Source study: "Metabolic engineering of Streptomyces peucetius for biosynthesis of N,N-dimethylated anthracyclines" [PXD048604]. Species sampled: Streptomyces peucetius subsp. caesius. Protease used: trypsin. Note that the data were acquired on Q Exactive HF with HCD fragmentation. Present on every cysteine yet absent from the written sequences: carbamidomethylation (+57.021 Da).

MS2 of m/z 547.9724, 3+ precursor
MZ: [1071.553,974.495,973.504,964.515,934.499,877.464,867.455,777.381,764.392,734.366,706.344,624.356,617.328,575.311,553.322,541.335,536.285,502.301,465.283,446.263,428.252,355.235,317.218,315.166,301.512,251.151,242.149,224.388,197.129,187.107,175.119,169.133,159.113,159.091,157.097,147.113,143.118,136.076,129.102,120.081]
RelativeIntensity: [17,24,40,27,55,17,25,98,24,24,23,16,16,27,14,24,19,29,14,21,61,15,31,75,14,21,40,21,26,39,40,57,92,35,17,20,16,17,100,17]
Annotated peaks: 147.113 y1; 317.218 y3; 159.113 y3^2+; 446.263 y4; 706.344 y6; 777.381 y7; 973.504 y9; 187.107 b2; 315.166 b3; 428.252 b4; 541.335 b5; 129.102 y1-H2O; 169.133 int PV-CO; 197.129 int PV; 242.149 int QL; 355.235 int QLI
Interpretation: SVQLIQPVAMEEGLK [high, 90%]
Mods: none; Matched intensity: 58%; Backbone bonds with an ion: 10 of 14; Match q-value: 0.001; Taxon: Streptomyces peucetius; Neutral mass: 1640.895 Da; Peptide ends: one end was not made by the enzyme